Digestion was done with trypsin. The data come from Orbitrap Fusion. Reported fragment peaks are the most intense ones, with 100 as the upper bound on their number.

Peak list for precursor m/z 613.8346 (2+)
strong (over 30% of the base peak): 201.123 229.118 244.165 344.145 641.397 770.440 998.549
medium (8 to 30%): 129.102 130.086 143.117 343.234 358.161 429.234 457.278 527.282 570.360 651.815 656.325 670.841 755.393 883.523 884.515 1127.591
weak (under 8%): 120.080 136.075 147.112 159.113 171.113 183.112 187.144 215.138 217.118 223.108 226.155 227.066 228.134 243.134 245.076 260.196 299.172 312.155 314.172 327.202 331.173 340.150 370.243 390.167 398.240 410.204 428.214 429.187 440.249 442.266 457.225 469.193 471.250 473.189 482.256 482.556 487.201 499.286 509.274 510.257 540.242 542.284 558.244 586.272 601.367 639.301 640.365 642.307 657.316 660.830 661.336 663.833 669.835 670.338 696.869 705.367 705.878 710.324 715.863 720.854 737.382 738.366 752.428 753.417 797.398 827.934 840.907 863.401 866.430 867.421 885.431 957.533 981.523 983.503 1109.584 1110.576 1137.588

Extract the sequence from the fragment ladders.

Precursor: m/z 613.8346; charge: 2+; neutral mass: 1225.655 Da.

Reading from the C-terminal end, the y series starts at water plus a proton (19.018):
y1 147.112: +128.094 = K
y2 244.165: +97.053 = P
y3 343.234: +99.069 = V
y4 457.278: +114.044 = N
y5 570.360: +113.082 = L/I
y6 641.397: +71.037 = A
y7 770.440: +129.043 = E
y8 883.523: +113.083 = L/I
y9 998.549: +115.026 = D
y10 1127.591: +129.042 = E
Intact peptide (MH+) less the final y ion: 99.07 = V

b ladder, starting at 1.007 for a proton, read from the N-terminus:
b2 229.118: +228.111 = possibly D + L/I, or E + V, or M + P
b3 344.145: +115.027 = D
b4 457.225: +113.080 = L/I
b5 586.272: +129.047 = E
b? 983.503: +397.231 = a gap, not read here
The last b ion falls 225.15 short of MH+ minus water, which corresponds to possibly K + P

VEDIEALNVPK, calculated mass 1225.655 Da, is the peptide that was matched. Telling L from I takes more than these masses.

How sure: confident, 99%
Peaks accounted for: y(1)-H2O = 129.102, y(1)-NH3 = 130.086, y(1) = 147.112, a(2) = 201.123, internal-IE-CO = 215.138, y(2)-H2O = 226.155, internal-ED-H2O = 227.066, internal-LN = 228.134, b(2) = 229.118, internal-IE = 243.134, y(2) = 244.165, internal-ED = 245.076, internal-ALN = 299.172, internal-IEA = 314.172, internal-LNV = 327.202, internal-EDI-H2O = 340.150, y(3) = 343.234, b(3) = 344.145, internal-EDI = 358.161, internal-ALNV = 398.240, internal-EALN = 428.214, a(4) = 429.234, y(4)-NH3 = 440.249, y(8)++ = 442.266, b(4) = 457.225, y(4) = 457.278, internal-EDIE = 487.201, y(5) = 570.360, b(5) = 586.272, b(6)-H2O = 639.301, y(6) = 641.397, y(7)-H2O = 752.428, y(7)-NH3 = 753.417, y(7) = 770.440, b(8)-H2O = 866.430, y(8) = 883.523, y(9)-NH3 = 981.523, b(9) = 983.503, y(9) = 998.549, y(10)-H2O = 1109.584, y(10)-NH3 = 1110.576, y(10) = 1127.591